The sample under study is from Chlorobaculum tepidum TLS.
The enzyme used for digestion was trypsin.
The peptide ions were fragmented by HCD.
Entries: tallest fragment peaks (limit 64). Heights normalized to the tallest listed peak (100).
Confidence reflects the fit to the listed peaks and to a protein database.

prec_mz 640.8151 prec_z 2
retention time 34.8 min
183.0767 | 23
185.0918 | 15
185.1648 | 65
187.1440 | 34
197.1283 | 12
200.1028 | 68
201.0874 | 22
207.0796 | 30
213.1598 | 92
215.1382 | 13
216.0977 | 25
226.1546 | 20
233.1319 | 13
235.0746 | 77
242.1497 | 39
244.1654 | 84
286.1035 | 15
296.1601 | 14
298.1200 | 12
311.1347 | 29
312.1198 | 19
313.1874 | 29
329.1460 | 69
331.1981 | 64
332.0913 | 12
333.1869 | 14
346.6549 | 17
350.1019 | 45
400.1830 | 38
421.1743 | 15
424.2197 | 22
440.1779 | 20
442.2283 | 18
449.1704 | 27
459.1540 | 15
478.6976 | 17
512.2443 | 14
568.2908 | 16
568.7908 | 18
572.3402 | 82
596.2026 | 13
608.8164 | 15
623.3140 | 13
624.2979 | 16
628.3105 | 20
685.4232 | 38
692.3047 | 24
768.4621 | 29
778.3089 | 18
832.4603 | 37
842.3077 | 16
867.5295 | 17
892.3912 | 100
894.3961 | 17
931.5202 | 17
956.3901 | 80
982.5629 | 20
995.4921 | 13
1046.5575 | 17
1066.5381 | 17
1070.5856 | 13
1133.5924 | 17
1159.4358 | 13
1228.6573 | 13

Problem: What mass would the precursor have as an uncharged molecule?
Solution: Applying (m/z − 1.00728) × 2 yields 1279.616 Da.

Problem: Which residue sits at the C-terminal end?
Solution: Lysine, written K.

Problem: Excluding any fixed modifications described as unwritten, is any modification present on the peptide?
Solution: Yes. Present: oxidation on M1 and oxidation on M5.

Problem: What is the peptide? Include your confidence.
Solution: M(ox)SDVM(ox)IGALSPK (prob. 0.99)

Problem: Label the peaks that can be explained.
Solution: y2 at 244.1654, y3 at 331.1981, y6 at 572.3402, y7 at 685.4232, y8 at 832.4603, y9 at 931.5202, y10 at 1046.5575, y11 at 1133.5924, b2 at 235.0746, b3 at 350.1019, b4 at 449.1704, b5 at 596.2026, y2-H2O at 226.1546, y3-H2O at 313.1874, y8-CH4SO at 768.4621, y9-CH4SO at 867.5295, y10-CH4SO at 982.5629, b3-CH4SO at 286.1035, b3-H2O at 332.0913, a2 at 207.0796, a4 at 421.1743, precursor-CH4SO^2 at 608.8164, IGA internal at 242.1497

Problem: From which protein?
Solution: alanine dehydrogenase (CT0650, Q8KEN6), residues 234 to 245.

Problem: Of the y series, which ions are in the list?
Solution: y2, y3, y6, y7, y8, y9, y10 and y11.

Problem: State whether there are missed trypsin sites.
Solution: Missed sites: 0.

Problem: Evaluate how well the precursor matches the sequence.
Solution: Error in ppm: +0.3 (calculated m/z 640.8149).